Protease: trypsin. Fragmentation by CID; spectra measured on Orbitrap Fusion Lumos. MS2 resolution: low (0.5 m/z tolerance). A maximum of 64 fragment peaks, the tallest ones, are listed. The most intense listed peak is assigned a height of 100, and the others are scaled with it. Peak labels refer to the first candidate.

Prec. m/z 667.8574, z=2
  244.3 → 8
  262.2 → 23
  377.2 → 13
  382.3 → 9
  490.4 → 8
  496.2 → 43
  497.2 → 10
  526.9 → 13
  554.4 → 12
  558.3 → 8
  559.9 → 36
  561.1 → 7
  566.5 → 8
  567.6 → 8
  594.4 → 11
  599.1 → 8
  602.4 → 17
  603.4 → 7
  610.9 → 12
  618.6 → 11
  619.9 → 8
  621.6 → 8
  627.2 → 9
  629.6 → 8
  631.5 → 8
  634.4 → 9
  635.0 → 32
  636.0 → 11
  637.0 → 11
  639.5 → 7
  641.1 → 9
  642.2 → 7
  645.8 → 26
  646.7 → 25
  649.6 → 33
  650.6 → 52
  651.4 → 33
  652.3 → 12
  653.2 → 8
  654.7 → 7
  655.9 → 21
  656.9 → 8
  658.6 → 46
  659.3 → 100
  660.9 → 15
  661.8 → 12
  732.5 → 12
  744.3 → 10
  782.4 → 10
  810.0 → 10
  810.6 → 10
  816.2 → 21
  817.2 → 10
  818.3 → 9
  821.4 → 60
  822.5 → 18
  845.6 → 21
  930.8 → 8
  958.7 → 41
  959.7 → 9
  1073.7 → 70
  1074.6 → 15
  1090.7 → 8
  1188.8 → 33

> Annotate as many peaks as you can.
244.3: y(2)-H2O, 262.2: y(2), 377.2: y(3), 490.4: b(4) or y(4), 618.6: b(5), 659.3: p-H2O++, 732.5: b(6), 845.6: y(7) or b(7), 958.7: b(8), 959.7: b(8) 13C, 1073.7: b(9), 1074.6: b(9) 13C, 1188.8: b(10)

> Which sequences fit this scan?
1) RVYAQNLIDDK | 0.99

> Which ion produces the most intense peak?
The annotation at m/z 659.3 is p-H2O++, which stands for the whole peptide after loss of water.

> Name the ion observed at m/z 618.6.
The peak at m/z 618.6 is assigned to b(5), which represents the first 5 residues (RVYAQ), charge 1+.

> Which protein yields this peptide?
SH3 and multiple ankyrin repeat domains protein 3 (Shank3, Q4ACU6), residues 95 to 105.

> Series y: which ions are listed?
y2 and y3.